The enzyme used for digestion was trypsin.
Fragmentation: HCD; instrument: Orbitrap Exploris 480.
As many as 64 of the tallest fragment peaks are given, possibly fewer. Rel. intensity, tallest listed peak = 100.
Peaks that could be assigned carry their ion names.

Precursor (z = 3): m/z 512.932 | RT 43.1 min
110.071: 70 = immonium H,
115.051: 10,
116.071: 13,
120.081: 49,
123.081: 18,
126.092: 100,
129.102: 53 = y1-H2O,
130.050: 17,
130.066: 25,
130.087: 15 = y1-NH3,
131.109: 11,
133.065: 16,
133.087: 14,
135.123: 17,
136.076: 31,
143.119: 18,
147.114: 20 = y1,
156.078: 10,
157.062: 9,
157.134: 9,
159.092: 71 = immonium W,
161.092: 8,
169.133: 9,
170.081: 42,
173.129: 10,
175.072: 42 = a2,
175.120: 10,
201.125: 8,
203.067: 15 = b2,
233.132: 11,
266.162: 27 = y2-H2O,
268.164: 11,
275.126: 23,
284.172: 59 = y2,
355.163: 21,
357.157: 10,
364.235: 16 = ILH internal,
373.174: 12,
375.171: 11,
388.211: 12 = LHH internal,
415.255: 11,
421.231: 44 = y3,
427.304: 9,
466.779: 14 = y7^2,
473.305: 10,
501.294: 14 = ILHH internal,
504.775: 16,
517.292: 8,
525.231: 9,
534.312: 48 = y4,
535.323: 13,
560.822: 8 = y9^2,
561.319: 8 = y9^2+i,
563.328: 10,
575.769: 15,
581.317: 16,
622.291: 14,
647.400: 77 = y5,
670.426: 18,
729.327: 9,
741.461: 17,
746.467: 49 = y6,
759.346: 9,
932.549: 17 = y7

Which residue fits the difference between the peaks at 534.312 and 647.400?
The peaks are 113.088 apart, matching leucine or isoleucine (L/I) with residue mass 113.084.

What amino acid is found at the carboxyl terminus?
K, lysine.

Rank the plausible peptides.
DSK(mal)STWVILHHK (prob. 99%)